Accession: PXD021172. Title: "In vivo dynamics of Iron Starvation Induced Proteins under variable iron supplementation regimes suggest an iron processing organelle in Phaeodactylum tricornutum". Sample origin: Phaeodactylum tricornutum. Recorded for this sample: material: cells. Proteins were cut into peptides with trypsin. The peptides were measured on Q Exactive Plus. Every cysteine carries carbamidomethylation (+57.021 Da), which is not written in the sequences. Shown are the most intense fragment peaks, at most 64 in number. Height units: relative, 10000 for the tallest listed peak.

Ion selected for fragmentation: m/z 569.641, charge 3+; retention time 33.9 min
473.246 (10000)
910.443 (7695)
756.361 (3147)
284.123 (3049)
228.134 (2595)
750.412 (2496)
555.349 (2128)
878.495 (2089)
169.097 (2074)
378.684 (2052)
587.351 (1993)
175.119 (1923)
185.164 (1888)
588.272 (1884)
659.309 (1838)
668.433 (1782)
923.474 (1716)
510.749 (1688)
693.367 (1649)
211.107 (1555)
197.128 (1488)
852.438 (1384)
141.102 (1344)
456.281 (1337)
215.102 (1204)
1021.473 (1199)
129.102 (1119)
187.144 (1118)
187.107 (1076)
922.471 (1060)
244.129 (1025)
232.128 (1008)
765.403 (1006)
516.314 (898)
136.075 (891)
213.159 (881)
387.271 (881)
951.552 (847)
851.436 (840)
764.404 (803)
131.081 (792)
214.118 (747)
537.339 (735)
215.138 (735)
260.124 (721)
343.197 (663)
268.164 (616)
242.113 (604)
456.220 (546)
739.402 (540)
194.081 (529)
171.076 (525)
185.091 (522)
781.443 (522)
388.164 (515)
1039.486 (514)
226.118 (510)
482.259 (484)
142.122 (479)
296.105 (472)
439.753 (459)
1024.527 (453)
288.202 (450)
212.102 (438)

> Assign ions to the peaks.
{"y1+": 175.119, "a2+": 185.164, "b2+": 213.159, "internal PAD": 284.123, "internal VDK": 343.197, "y7++": 378.684, "y4-NH3+": 456.220, "b4+": 456.281, "y4+": 473.246, "b5-H2O+": 537.339, "b5+": 555.349, "y5+": 588.272, "y6+": 659.309, "b6+": 668.433, "y7+": 756.361, "b9+": 951.552, "y10-H2O+": 1021.473, "y10+": 1039.486}

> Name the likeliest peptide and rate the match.
LVDKVIPADPADPNSR, probability 99%
Apparently also in the isolation window: VQCYAEVLR (2+, m/z 569.29): b2+ 228.134, y2+ 288.202, y3+ 387.271, b3+ 388.164, y4+ 516.314, y5+ 587.351, y6+ 750.412, y7+ 910.443